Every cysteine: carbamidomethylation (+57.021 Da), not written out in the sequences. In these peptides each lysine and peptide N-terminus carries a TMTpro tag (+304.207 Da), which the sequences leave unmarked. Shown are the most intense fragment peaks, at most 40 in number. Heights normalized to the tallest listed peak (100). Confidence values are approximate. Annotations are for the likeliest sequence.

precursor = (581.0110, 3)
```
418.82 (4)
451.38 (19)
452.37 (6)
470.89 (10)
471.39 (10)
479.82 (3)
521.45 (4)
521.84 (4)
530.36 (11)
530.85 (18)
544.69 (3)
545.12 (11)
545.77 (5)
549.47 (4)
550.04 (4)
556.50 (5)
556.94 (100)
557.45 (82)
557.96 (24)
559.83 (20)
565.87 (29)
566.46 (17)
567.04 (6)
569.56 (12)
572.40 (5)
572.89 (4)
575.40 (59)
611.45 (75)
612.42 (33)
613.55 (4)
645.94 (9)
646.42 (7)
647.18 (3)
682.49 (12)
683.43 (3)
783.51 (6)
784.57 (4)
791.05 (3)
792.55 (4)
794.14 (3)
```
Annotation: 451.38 (y1), 611.45 (y2), 682.49 (y3), 783.51 (y4), 530.36 (b8++), 565.87 (b9++), 645.94 (b10++), 470.89 (b7-H2O++), 556.94 (b9-H2O++), 575.40 (precursor-H2O+++), 452.37 (y1 isotope), 612.42 (y2 isotope), 683.43 (y3 isotope)
Peptide call: LPSALTATACK
Probability: 98%
Other contenders: none in contention
Theoretical neutral mass: 1740.0101 Da
Precursor error: +0.6 ppm
Bonds covered: 4 of 10
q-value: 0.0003
Source protein: La-related protein 4B (LARP4B, Q92615)
Position in protein: 624-634
Species: Homo sapiens

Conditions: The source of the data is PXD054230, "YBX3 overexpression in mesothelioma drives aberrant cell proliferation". The biological source of the sample is Homo sapiens. The sample: material: cultured cells; extract: OOPS interface (RNA-bound proteins); mixed conditions: mesothelioma patient-derived cell lines 7T, 8T, 13T and healthy primary control cells. The digestion used trypsin. Acquisition details: instrument Orbitrap Fusion Lumos, fragmentation CID. Expect fragment mass errors of up to 0.5 m/z.